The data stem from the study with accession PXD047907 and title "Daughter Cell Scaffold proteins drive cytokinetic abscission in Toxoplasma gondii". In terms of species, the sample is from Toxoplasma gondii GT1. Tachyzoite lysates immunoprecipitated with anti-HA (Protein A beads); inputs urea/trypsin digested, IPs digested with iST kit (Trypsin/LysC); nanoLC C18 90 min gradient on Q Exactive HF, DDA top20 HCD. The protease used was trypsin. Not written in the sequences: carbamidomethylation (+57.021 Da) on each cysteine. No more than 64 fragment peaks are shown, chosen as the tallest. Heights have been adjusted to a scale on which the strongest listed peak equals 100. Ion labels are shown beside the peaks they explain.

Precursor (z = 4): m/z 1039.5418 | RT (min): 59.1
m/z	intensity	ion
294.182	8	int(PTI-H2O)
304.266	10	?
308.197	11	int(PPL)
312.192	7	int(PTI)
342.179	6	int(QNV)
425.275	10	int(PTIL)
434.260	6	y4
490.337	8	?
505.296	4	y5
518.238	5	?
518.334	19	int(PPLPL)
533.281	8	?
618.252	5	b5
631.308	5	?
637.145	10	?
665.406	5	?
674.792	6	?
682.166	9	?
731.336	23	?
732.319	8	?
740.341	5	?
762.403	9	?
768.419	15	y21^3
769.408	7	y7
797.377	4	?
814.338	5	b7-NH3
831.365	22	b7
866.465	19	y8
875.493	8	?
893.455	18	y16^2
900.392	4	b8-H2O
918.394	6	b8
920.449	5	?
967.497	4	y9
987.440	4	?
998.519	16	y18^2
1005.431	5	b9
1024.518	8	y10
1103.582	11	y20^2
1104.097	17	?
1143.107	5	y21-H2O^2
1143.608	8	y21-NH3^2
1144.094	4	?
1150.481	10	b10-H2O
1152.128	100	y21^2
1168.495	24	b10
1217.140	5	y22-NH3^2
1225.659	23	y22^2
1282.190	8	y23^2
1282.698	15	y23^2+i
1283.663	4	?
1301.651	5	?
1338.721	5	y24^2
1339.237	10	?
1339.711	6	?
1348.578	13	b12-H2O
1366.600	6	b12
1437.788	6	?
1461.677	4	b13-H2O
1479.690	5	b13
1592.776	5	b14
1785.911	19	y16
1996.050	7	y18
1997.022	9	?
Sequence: LCTDQNVSSYPTILIFPPLPLPPYKFEGTPTYASLSK, probability 0.99
Modifications: only the fixed ones
Elemental formula: C195H296N42O56S
Backbone bonds with an ion: 19 of 36
From protein: Putative thioredoxin (TGGT1_209950, A0A125YJX1)
Position in protein: 100-136
Taxon: Toxoplasma gondii
Precursor neutral mass: 4154.138 Da